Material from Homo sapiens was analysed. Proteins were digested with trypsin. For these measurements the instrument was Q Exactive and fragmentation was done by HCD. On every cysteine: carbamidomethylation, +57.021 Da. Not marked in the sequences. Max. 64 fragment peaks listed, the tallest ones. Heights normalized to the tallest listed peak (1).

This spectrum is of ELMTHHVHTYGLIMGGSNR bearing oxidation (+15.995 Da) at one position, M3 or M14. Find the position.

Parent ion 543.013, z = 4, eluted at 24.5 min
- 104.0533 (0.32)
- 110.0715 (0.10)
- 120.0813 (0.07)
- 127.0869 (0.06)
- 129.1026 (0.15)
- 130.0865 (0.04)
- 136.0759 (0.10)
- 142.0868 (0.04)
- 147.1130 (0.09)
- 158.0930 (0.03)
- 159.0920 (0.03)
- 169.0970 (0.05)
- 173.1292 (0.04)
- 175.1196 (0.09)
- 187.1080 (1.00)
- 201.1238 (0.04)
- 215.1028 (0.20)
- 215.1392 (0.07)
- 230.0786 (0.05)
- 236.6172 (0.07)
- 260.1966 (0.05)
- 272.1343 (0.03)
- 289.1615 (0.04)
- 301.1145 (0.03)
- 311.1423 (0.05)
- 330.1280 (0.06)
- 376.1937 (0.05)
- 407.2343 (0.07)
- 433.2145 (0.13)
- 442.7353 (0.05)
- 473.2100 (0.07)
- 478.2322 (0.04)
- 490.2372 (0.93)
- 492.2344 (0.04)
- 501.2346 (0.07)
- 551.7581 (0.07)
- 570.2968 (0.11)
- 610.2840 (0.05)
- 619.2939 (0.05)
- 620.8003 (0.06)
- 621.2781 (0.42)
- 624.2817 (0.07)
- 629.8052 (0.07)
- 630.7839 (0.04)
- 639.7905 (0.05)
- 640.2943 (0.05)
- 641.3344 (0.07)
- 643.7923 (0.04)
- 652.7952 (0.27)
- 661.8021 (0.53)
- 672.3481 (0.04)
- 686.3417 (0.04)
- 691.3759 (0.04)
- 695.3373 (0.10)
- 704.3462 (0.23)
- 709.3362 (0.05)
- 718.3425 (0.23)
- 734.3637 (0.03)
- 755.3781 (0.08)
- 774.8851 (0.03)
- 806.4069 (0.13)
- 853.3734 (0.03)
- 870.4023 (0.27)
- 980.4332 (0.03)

Modification at M3 explains y6 at 621.2781, b11++ at 661.8021 and b12++ at 718.3425; modification at M14 does not. site: M3 | peptide: ELM[+15.9949]THHVHTYGLIMGGSNR.

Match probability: 0.95
Peak annotations: 175.1196: y1; 289.1615: y2; 376.1937: y3; 433.2145: y4; 490.2372: y5; 621.2781: y6; 311.1423: y6++; 734.3637: y7; 501.2346: b8++; 551.7581: b9++; 661.8021: b11++; 718.3425: b12++; 774.8851: b13++; 158.0930: y1-NH3; 272.1343: y2-NH3; 236.6172: y5-H2O++; 473.2100: b4-H2O; 492.2344: b8-H2O++; 624.2817: b10-H2O++; 652.7952: b11-H2O++; 709.3362: b12-H2O++; 215.1392: a2; 104.0533: immonium M; 110.0715: immonium H; 136.0759: immonium Y